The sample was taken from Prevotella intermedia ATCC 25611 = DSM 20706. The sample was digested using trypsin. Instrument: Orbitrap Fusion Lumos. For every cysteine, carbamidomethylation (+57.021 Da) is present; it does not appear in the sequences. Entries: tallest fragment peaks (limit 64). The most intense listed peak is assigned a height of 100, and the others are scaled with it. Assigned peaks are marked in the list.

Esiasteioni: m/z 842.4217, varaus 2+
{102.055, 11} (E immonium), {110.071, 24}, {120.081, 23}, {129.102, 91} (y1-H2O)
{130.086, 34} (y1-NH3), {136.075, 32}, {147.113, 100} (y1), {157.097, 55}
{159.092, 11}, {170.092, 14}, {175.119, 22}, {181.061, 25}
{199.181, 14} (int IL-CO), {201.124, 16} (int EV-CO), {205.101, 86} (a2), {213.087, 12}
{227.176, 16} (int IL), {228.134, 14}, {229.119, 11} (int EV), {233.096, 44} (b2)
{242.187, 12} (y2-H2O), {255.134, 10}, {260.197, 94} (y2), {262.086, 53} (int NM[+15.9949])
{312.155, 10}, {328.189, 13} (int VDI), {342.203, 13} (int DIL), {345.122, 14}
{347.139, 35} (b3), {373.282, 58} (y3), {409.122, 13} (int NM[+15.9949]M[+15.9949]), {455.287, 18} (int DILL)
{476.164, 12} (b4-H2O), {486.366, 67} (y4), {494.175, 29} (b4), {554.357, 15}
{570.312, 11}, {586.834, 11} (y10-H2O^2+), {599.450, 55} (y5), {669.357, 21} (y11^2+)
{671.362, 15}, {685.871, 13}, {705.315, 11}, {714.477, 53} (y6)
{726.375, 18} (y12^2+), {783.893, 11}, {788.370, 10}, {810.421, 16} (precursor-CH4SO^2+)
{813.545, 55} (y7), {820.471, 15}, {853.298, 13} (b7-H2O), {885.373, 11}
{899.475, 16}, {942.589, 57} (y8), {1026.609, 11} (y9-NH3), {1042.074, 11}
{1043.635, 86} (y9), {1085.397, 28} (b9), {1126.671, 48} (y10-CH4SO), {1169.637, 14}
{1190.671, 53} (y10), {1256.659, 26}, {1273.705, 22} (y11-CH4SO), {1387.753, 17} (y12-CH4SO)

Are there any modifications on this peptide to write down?
Yes. On the peptide: oxidation on M4 and oxidation on M5.

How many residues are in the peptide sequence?
Residues: 14.

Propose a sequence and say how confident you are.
{"TMNM[+15.9949]M[+15.9949]TEVDILLIK": "very high"}

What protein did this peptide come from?
AAA family ATPase (CUC04_02970, A0A2G9IFV2), residues 217 to 230; number of other genes with the same peptide: 7.